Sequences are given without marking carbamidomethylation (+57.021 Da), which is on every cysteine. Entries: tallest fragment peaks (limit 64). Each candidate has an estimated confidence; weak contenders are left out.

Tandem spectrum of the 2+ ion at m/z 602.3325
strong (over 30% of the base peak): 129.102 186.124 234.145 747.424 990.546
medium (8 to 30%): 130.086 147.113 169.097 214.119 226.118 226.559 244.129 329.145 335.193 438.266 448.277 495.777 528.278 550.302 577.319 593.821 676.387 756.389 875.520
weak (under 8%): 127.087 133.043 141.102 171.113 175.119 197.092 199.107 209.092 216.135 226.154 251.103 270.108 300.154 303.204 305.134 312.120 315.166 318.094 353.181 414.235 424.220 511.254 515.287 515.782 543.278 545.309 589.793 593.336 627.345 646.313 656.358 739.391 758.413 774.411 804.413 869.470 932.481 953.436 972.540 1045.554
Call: NVDKAVEITSK 0.99
Modifications: none
Chemical formula: C51H90N14O19
Calculated mass: 1202.6507 Da
Precursor mass error: -0.2 ppm
Share of listed intensity explained: 76%
Bond coverage: 10 of 10
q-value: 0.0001
Measured neutral mass: 1202.650 Da
Order taken from the database: none
Matched peaks:
ion	m/z
a2	186.124
y1-18	129.102
y9	990.546
y7	747.424
y2	234.145
y1	147.113
b2	214.119
y3	335.193
y6	676.387
y8	875.520
internal DK	244.129
y5	577.319
y1-17	130.086
y4	448.277
parent-17^2	593.821
b7	756.389
y9^2	495.777
b3	329.145
y8^2	438.266
b5	528.278
y2-18	216.135
y10^2	545.309
y9-18	972.540
internal AVE	300.154
b8	869.470
b6	627.345
internal AV	171.113
b3-17	312.120
b2-17	197.092
internal VDKA	414.235
b5-17	511.254
internal DKA	315.166

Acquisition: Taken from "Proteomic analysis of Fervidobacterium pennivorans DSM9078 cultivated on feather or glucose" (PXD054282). The sample was sourced from Fervidobacterium pennivorans DSM 9078. The sample: strain: DSM 9078; genome: CP003260. Digestion: trypsin. Acquisition instrument: Orbitrap Exploris 480.